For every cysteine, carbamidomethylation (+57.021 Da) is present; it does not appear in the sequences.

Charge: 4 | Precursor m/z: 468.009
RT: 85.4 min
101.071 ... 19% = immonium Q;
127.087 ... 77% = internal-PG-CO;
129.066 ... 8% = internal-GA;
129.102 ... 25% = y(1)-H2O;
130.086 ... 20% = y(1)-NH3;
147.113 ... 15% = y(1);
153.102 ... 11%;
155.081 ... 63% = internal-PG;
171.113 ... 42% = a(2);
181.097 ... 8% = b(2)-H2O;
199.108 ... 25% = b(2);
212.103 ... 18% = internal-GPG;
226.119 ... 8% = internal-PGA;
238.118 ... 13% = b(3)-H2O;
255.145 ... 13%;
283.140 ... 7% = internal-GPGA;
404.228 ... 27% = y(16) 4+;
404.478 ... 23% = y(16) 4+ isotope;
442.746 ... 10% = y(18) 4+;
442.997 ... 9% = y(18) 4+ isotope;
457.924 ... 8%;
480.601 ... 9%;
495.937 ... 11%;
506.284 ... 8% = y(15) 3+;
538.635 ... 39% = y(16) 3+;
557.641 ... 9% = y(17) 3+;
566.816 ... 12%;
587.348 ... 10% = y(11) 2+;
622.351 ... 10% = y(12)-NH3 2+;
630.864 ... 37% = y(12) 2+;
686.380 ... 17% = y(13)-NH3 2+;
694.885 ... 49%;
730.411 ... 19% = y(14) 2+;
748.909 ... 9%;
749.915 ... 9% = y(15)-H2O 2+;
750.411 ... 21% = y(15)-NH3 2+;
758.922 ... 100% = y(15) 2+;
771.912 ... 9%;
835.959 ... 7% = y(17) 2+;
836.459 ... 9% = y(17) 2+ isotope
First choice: TPGPGAQSALRALARSGMK
Est. probability: 90%
Lower-ranked matches: -
Modifications: none
Elemental formula: C78H137N27O24S
Explained intensity: 84%
Species: Mus musculus

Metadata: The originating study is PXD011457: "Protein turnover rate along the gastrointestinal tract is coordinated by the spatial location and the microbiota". The biological source of the sample is Mus musculus. Sample details: fraction: SAX fraction pH 11. Digestion was done with trypsin. Precursor fragmentation: HCD.